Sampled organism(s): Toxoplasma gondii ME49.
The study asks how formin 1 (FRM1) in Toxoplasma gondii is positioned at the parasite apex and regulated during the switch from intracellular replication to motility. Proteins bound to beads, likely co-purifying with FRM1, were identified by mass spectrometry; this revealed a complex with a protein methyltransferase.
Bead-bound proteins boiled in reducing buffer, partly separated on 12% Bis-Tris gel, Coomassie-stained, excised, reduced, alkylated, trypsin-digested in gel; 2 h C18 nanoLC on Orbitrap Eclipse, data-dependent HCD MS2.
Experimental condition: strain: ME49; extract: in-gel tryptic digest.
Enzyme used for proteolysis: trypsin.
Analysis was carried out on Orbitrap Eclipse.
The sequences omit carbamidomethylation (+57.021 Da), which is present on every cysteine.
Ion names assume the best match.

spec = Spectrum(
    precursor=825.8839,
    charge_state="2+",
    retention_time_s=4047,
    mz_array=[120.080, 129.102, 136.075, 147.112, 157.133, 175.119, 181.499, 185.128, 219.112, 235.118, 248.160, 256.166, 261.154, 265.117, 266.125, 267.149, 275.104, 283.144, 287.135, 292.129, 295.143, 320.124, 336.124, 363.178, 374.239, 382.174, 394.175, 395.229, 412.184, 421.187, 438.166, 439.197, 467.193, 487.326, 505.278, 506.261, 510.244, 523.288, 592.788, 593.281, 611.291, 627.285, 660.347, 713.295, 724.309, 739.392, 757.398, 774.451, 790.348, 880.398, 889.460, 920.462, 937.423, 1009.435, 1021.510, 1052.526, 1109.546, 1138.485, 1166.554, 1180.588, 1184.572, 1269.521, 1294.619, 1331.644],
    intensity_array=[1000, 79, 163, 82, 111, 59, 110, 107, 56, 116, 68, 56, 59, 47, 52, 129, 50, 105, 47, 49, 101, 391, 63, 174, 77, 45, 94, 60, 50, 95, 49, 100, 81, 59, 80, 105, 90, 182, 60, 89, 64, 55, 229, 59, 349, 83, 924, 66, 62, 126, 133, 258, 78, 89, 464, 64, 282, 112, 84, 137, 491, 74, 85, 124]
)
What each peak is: y1 (147.112), y2 (248.160), y3 (395.229), y4 (523.288), y5 (660.347), y6 (757.398), y7 (920.462), y8 (1021.510), y9 (1184.572), y9++ (592.788), y10 (1331.644), b3 (320.124), b4 (467.193), y1-H2O (129.102), y4-H2O (505.278), y4-NH3 (506.261), y6-H2O (739.392), y9-H2O (1166.554), b6-H2O (713.295), a3 (292.129), a4 (439.197), internal-PH (235.118), internal-YT (265.117), internal-HQ (266.125), internal-FF-CO (267.149), internal-FF (295.143), internal-PHQ (363.178), internal-FYT-H2O (394.175), internal-FYT (412.184), internal-PHQF (510.244), internal-PHQFT (611.291), F immonium (120.080), Y immonium (136.075)
Likeliest peptide: GDFFYTYPHQFTK
Probability: 99%
Not ruled out: none
Modifications: none | Formula: C81H103N17O21 | Intensity explained: 68% | Bonds covered: 10 of 12 | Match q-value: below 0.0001 | Source protein: Alpha-carbonic anhydrase domain-containing protein (TGME49_297070, S8FBC4) | Residues: 181-193 | Measured neutral mass: 1649.753 Da | Order not fixed by the main ion series: G1-F3
Probably co-isolated: ALATNAGYDATDILNK, 2+, precursor 825.92. Ions: b2 (185.128), b3 (256.166), y2 (261.154), y3 (374.239), y4 (487.326), y8 (889.460), y9 (1052.526), y10 (1109.546), y11 (1180.588), y12 (1294.619)